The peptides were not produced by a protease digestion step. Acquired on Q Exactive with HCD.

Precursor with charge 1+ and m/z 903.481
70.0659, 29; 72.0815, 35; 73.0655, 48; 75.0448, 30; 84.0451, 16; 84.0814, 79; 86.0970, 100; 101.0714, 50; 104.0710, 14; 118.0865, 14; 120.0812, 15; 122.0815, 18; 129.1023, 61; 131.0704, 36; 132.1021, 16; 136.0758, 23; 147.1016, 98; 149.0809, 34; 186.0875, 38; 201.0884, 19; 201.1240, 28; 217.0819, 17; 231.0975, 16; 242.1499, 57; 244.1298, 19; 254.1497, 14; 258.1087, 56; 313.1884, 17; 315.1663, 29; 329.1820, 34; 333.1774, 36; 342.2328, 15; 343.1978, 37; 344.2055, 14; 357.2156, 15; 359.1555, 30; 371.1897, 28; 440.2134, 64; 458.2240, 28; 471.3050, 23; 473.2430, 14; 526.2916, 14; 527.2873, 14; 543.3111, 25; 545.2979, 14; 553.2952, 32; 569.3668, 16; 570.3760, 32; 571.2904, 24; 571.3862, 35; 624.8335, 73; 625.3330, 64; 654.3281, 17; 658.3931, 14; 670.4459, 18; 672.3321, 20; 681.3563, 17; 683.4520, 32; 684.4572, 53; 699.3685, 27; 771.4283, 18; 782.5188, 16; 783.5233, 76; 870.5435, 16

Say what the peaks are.
y1 +V at 118.0865; y3 +QS at 333.1774; b2 +AE at 201.0884; b3 +G at 258.1087; b4 +L at 371.1897; b5 +S at 458.2240; b7 +LQ at 699.3685; y3-H2O at 315.1663; b5-H2O at 440.2134; b6-H2O at 553.2952; b7-H2O at 681.3563; a4 at 343.1978; int SLQ at 329.1820; immonium V at 72.0815; immonium E-H2O at 84.0451; immonium L/I at 86.0970; immonium Q at 101.0714

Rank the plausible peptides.
AEGLSLQSV
ID confidence: confident, 99%